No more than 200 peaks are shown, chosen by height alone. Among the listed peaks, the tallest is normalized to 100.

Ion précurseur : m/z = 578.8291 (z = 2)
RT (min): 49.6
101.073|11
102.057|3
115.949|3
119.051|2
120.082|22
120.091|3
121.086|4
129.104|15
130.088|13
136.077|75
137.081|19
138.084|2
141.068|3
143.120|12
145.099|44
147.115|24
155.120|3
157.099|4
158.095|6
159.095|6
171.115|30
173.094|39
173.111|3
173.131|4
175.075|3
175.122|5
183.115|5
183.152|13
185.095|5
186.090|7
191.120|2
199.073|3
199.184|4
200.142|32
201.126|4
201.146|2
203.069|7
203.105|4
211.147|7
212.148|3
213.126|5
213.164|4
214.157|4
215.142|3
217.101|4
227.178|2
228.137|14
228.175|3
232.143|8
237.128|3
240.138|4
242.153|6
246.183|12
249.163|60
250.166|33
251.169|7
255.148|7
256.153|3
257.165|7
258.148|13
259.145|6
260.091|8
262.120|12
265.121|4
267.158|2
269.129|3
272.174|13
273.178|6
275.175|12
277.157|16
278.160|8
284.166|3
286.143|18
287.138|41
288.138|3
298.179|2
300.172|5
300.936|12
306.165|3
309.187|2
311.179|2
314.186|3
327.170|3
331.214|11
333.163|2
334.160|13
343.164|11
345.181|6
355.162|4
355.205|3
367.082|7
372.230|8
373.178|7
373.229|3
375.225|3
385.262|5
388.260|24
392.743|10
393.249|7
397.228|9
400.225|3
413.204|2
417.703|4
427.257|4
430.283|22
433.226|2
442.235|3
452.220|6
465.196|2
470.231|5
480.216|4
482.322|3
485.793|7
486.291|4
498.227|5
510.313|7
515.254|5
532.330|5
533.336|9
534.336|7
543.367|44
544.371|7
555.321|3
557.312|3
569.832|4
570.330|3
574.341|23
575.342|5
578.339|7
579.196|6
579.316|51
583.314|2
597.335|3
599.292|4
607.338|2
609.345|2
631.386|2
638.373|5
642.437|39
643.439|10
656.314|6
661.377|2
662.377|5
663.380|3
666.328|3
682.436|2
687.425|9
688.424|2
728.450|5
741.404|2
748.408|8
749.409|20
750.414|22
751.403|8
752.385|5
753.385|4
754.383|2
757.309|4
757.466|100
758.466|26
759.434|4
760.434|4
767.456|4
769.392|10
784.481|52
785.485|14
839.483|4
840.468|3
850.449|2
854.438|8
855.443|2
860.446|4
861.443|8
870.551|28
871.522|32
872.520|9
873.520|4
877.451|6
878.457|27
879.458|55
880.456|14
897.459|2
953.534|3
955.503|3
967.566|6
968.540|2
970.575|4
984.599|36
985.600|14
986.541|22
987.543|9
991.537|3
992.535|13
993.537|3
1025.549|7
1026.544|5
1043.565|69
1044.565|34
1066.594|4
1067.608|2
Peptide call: IGDSPLWLQK
Est. probability: 99%
Other contenders: none close
Modified residues: none; Cleavages seen: 9 of 9; Order not fixed by the main ion series: none
Ion assignments: 101.073 immonium Q, 129.104 y1-H2O, 130.088 y1-NH3, 143.120 a2, 147.115 y1, 159.095 immonium W, 171.115 b2, 257.165 y2-H2O, 258.148 a3, 260.091 int(GDS), 275.175 y2, 286.143 b3, 298.179 int(SPL), 345.181 a4, 355.162 b4-H2O, 373.178 b4, 388.260 y3, 392.743 y6++, 393.249 y6++ isotope, 397.228 int(PLW), 427.257 y7-H2O++, 442.235 a5, 452.220 b5-H2O, 470.231 b5, 510.313 int(PLWL), 555.321 a6, 557.312 y4-NH3, 574.341 y4, 575.342 y4 isotope, 583.314 b6, 638.373 int(PLWLQ), 687.425 y5, 688.424 y5 isotope, 741.404 a7, 767.456 y6-NH3, 769.392 b7, 784.481 y6, 785.485 y6 isotope, 871.522 y7, 872.520 y7 isotope, 873.520 y7 2nd isotope, 968.540 y8-H2O, 986.541 y8, 987.543 y8 isotope, 992.535 b9-H2O, 993.537 b9-H2O isotope, 1025.549 y9-H2O, 1026.544 y9-H2O isotope, 1043.565 y9, 1044.565 y9 isotope
Further peaks fit a co-eluting peptide: YLESEFLPR (2+), giving 175.122 y1, 272.174 y2, 277.157 b2, 385.262 y3, 532.330 y4, 661.377 y5, 748.408 y6, 877.451 y7

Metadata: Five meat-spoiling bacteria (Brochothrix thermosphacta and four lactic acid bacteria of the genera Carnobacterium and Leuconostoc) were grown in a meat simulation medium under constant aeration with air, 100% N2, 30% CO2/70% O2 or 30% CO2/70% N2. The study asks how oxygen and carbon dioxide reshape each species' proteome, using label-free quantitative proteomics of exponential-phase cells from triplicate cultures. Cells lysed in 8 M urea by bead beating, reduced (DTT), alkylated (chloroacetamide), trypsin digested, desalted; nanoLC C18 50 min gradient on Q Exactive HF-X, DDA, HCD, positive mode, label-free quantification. Sample conditions: material: bacterial cells; medium: meat simulation medium; time: exponential growth phase. The proteins were cleaved with trypsin. Peptides were fragmented with HCD and the spectra were recorded on Q Exactive HF-X.